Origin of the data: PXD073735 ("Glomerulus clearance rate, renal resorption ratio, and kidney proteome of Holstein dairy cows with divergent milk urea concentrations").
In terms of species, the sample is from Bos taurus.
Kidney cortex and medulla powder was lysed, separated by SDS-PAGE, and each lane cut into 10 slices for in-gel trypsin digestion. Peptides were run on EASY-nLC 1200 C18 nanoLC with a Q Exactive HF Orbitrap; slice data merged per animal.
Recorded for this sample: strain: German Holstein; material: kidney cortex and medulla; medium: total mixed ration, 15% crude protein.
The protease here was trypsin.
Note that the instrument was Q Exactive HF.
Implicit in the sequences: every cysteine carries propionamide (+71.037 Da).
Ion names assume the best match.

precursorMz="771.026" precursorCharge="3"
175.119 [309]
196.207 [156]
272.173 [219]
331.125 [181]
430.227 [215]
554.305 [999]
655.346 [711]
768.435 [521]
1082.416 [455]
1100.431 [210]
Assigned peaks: y1 +R at 175.119, y2 +P at 272.173, y5 +PAN at 554.305, y6 +T at 655.346, y7 +L at 768.435, b10 at 1100.431, b10-H2O at 1082.416, int SNE at 331.125
Proposed sequence: DAEVHCDSATISNELTPANPR
Confidence: high
PTMs: only the fixed ones; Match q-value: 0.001; Protein: Family with sequence similarity 114 member A1 (FAM114A1, A0A3Q1NHI6); Organism: Bos taurus; Observed mass: 2310.056 Da; Residues the ladder does not order: D1-T10, I11-E14, P17-N19